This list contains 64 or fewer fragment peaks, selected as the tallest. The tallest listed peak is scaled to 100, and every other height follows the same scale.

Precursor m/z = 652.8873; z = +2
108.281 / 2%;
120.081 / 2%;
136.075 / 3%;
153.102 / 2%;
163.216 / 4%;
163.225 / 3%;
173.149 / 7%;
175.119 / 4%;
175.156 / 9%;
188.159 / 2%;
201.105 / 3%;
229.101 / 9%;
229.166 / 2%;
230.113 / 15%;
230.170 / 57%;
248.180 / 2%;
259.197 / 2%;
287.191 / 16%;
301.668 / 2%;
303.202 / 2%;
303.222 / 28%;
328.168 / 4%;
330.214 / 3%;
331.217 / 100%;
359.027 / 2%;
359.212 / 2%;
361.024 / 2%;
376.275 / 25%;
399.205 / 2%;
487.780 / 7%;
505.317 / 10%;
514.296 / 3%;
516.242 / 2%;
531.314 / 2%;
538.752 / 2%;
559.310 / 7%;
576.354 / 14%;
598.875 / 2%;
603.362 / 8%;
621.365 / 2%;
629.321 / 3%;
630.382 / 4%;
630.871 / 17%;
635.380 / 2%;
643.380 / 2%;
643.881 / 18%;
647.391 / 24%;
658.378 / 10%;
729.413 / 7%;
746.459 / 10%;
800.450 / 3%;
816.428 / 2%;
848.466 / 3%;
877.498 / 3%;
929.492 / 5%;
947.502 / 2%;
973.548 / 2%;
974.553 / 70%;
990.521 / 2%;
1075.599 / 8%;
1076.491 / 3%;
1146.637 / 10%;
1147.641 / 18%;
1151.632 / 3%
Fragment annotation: y1 +K[TMT6plex] (376.275); y2 +E (505.317); y3 +A (576.354); y4 +A (647.391); y5 +V (746.459); y6 +M (877.498); y7 +P (974.553); y7++ (487.780); b1 +[TMT6plex]-T (331.217); b3 +PM (559.310); b4 +V (658.378); b5 +A (729.413); b6 +A (800.450); b7 +E (929.492); a1 (303.222); a3 (531.314); a4 (630.382); precursor-H2O++ (643.881); int. PM-CO (201.105); int. PM (229.101); int. PMV (328.168); int. PMVA (399.205); whole tag (230.170)
Assignment: [TMT6plex]-TPMVAAEK[TMT6plex], 0.99
PTMs: a TMT 6/10/11-plex tag on the N-terminus and a TMT 6/10/11-plex tag on K8
Formula: C52[13C]8H103N11[15N]2O16S
Mass error: +1.9 ppm
Share of listed intensity explained: 70%
Bond coverage: 7 of 7
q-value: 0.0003
Protein match: Cell division protein FtsA (ftsA, A0A6P1ZMZ6)
Location: 245-252
Protein's organism: Oceanidesulfovibrio marinus
Measured neutral mass: 1303.760 Da

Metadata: The origin of the sample is Oceanidesulfovibrio marinus. Experimental condition: run type: fraction series; strain: CS1; material: cells. Protease: trypsin. Acquired on Q Exactive Plus with HCD.